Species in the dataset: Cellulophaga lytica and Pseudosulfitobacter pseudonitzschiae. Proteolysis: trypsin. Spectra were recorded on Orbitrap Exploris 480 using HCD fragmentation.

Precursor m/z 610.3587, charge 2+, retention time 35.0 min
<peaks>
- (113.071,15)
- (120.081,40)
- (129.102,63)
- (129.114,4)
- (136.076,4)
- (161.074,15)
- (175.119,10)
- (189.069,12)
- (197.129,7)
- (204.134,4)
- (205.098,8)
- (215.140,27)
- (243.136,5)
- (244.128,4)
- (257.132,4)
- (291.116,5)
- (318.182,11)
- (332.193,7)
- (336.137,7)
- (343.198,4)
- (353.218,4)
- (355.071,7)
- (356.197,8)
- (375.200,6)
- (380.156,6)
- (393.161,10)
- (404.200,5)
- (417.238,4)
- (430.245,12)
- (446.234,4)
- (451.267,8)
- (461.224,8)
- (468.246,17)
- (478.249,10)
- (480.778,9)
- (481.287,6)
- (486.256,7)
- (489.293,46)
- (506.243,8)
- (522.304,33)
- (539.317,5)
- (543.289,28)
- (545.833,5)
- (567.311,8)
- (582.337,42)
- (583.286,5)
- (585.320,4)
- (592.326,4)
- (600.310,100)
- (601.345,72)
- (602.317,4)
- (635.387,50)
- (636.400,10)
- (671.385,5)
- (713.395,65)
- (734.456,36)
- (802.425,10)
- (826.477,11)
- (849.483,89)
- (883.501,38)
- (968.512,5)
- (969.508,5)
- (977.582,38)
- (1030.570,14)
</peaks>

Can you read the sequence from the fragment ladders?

The precursor sits at m/z 610.3587 with charge 2+, so the neutral mass is 1218.703 Da.

For the y series, read from the C-terminus and start from water plus a proton (19.018):
y1 175.119: +156.101 = R
y3 451.267: +276.148 = a gap that fits L/I + Y (order open)
y4 522.304: +71.037 = A
y5 635.387: +113.083 = L/I
y6 734.456: +99.069 = V
y7 849.483: +115.027 = D
y8 977.582: +128.099 = K
Subtracting the last y ion from MH+: 242.13 = a gap that fits E + L/I, or K + N (order open)

The b series goes from the N-terminus, and its starting value is a proton (1.007):
b2 243.136: +242.129 = a gap that fits E + L/I, or K + N (order open)
b4 486.256: +243.120 = a gap that fits D + K, or G + W, or R + S (order open)
b5 585.320: +99.064 = V

These steps get as far as [gap 242.129]KDVLA[gap 276.148]R, leaving the gaps open. L is written for L/I.

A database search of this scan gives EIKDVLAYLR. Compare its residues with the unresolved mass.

242.129 = EI (calculated 242.127)
276.148 = YL (calculated 276.147)
Its calculated mass is 1218.697 Da, and the precursor gives 1218.703.

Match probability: 0.99
Fragment annotation: 175.119: y1 | 451.267: y3 | 522.304: y4 | 635.387: y5 | 734.456: y6 | 849.483: y7 | 977.582: y8 | 489.293: y8++ | 545.833: y9++ | 243.136: b2 | 486.256: b4 | 585.320: b5 | 480.778: y8-NH3++ | 353.218: b3-H2O | 468.246: b4-H2O | 567.311: b5-H2O | 215.140: a2 | 601.345: precursor-H2O++ | 244.128: int(KD) | 343.198: int(KDV) | 129.114: immonium R | 136.076: immonium Y
Likely interfering peptide: GMFGLLGPNGAGK, 2+, precursor 609.82. Ions: 189.069: b2 | 204.134: y2 | 332.193: y4 | 336.137: b3 | 393.161: b4 | 446.234: y5 | 506.243: b5 | 543.289: y6 | 600.310: y7 | 713.395: y8 | 826.477: y9 | 883.501: y10 | 1030.570: y11